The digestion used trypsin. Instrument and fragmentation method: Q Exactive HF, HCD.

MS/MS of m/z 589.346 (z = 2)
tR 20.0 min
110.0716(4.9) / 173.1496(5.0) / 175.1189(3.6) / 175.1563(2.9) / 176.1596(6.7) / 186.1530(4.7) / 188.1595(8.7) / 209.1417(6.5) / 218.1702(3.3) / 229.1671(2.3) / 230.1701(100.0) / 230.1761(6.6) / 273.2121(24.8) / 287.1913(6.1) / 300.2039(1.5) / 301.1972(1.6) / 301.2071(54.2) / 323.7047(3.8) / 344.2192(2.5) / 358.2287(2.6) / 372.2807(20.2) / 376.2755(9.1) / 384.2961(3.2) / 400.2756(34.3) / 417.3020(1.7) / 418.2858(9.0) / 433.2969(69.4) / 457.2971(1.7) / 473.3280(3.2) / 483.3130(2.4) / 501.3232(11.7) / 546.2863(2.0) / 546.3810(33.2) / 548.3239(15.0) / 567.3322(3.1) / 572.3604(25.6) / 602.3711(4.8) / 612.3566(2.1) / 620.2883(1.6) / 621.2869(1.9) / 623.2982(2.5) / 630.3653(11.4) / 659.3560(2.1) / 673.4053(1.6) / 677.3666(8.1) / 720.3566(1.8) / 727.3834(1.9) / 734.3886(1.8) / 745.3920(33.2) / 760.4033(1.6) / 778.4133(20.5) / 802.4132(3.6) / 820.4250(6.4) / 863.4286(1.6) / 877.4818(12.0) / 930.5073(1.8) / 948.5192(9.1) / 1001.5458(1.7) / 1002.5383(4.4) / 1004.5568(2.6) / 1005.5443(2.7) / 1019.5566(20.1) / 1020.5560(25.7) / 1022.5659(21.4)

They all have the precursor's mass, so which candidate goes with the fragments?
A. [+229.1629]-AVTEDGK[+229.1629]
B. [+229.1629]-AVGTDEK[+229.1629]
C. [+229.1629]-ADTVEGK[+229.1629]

Answer: A ([+229.1629]-AVTEDGK[+229.1629]). b and y ions matched in the spectrum: 12 for A, 7 for B and 6 for C.

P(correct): 99%
Peak annotations: 376.28 [y1]; 433.30 [y2]; 548.32 [y3]; 677.37 [y4]; 778.41 [y5]; 877.48 [y6]; 301.21 [b1]; 400.28 [b2]; 501.32 [b3]; 630.37 [b4]; 745.39 [b5]; 802.41 [b6]; 659.36 [y4-H2O]; 760.40 [y5-H2O]; 483.31 [b3-H2O]; 612.36 [b4-H2O]; 727.38 [b5-H2O]; 273.21 [a1]; 372.28 [a2]; 473.33 [a3]; 602.37 [a4]; 230.17 [tag ion]